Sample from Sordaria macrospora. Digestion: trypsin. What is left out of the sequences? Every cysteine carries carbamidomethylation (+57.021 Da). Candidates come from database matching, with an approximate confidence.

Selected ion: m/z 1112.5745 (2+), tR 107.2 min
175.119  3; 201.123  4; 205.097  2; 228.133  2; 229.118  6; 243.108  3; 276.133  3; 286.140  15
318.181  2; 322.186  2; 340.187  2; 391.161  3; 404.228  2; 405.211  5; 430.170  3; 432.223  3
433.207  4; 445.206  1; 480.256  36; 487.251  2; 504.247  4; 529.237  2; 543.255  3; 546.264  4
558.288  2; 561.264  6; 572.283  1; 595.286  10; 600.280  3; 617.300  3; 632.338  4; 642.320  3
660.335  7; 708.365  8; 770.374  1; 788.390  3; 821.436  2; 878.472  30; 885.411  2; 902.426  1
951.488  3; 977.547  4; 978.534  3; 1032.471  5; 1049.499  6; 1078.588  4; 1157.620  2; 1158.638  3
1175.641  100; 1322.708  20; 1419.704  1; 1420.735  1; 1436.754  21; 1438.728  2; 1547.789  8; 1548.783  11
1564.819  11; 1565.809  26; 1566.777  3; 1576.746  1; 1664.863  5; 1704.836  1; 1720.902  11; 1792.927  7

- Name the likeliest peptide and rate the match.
  DLGFAGVQNFPTVGLIDGTFR
Confidence: 0.99
Alternatives: none close

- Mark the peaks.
  y1: 175.119
a2: 201.123
internal-GF: 205.097
internal-VQ: 228.133
b2: 229.118
internal-QN: 243.108
internal-GFA: 276.133
b3: 286.140
internal-LGF: 318.181
y2: 322.186
a4: 405.211
b4: 433.207
y4: 480.256
b5: 504.247
b6-H2O: 543.255
b6: 561.264
y5: 595.286
a7: 632.338
b7-H2O: 642.320
b7: 660.335
y6: 708.365
b8-H2O: 770.374
b8: 788.390
y8: 878.472
b9-NH3: 885.411
b9: 902.426
y9: 977.547
b10-NH3: 1032.471
b10: 1049.499
y10: 1078.588
y11-H2O: 1157.620
y11: 1175.641
y12: 1322.708
y13: 1436.754
y14-NH3: 1547.789
y14-NH3 M+1: 1548.783
y14: 1564.819
y16: 1720.902

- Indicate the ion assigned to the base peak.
  At m/z 1175.641 the ion is y11, which denotes the last 11 residues (PTVGLIDGTFR), charge 1+.

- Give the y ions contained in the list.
  y1, y2, y4, y5, y6, y8, y9, y10, y11, y12, y13, y14 and y16.

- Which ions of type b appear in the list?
  b2, b3, b4, b5, b6, b7, b8, b9 and b10.